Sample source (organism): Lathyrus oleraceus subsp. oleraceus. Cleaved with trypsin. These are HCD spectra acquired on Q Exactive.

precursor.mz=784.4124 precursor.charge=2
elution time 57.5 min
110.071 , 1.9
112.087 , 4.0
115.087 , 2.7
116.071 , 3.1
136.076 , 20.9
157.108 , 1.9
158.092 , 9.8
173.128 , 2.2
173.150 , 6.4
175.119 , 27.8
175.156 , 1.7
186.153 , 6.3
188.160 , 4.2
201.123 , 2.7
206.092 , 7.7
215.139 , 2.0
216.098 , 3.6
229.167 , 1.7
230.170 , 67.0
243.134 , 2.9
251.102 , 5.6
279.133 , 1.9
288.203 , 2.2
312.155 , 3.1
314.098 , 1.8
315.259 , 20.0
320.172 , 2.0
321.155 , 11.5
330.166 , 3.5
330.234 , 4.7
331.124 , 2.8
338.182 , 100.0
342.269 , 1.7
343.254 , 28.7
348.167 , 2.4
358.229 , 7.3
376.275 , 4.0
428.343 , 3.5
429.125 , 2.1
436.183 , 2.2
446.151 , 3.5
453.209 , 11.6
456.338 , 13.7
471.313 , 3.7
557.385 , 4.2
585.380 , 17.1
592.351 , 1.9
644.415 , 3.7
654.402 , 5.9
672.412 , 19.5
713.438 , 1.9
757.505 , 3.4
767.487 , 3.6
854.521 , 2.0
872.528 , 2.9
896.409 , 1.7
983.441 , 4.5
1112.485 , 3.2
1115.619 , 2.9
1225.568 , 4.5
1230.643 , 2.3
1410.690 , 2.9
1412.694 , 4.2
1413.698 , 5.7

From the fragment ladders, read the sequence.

At charge 2+, a precursor m/z of 784.4124 gives a neutral mass of 1566.810 Da.

y series (read from the C-terminus; start 19.018, water plus a proton):
y1 175.119: +156.101 = R
y2 338.182: +163.063 = Y
y3 453.209: +115.027 = D
y ion 896.409: +443.200 = an unread stretch
y ion 983.441: +87.032 = S
y ion 1112.485: +129.044 = E
y ion 1225.568: +113.083 = L/I
Remainder from the last y ion to MH+: 342.25 = L/I with the terminal +229.16

Take a proton (1.007) as the start and read the b series from the N-terminus:
b1 343.254: +342.247 = L/I with the terminal +229.16
b2 456.338: +113.084 = L/I
b3 585.380: +129.042 = E
b4 672.412: +87.032 = S
b6 872.528: +200.116 = a gap (could be L/I + S, or T + V, in either order)
b8 1115.619: +243.091 = a gap (could be D + Q, or E + N, or G + W, in either order)
b9 1230.643: +115.024 = D
Remaining mass between the last b ion and MH+ - H2O: 319.16 = a gap (could be R + Y, in either order)

Putting the steps together: (tmt)-LLES<gap 200.116><gap 243.091>DYR. This is not a full sequence. Mass does not tell L from I, so L stands for either.

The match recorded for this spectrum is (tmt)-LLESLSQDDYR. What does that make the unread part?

200.116: LS, 200.116 by calculation
243.091: QD, 243.086 by calculation
Calculated mass 1566.809 Da; observed 1566.810 Da.

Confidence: almost certain
Matched peaks: immonium R-NH3 = 112.087 | immonium Y = 136.076 | y1-H2O = 157.108 | y1-NH3 = 158.092 | int SL-CO = 173.128 | y1 = 175.119 | int SL = 201.123 | int LE-CO = 215.139 | int SQ = 216.098 | tag ion = 230.170 | int LE = 243.134 | int LES-H2O = 312.155 | a1 = 315.259 | y2-H2O = 320.172 | y2-NH3 = 321.155 | int LES = 330.166 | int SQD = 331.124 | y2 = 338.182 | b1 = 343.254 | a2 = 428.343 | y3-NH3 = 436.183 | int SQDD = 446.151 | y3 = 453.209 | b2 = 456.338 | a3 = 557.385 | b3 = 585.380 | a4 = 644.415 | b4-H2O = 654.402 | b4 = 672.412 | b5-H2O = 767.487 | b6-H2O = 854.521 | b6 = 872.528 | y7 = 896.409 | y8 = 983.441 | y9 = 1112.485 | b8 = 1115.619 | y10 = 1225.568 | b9 = 1230.643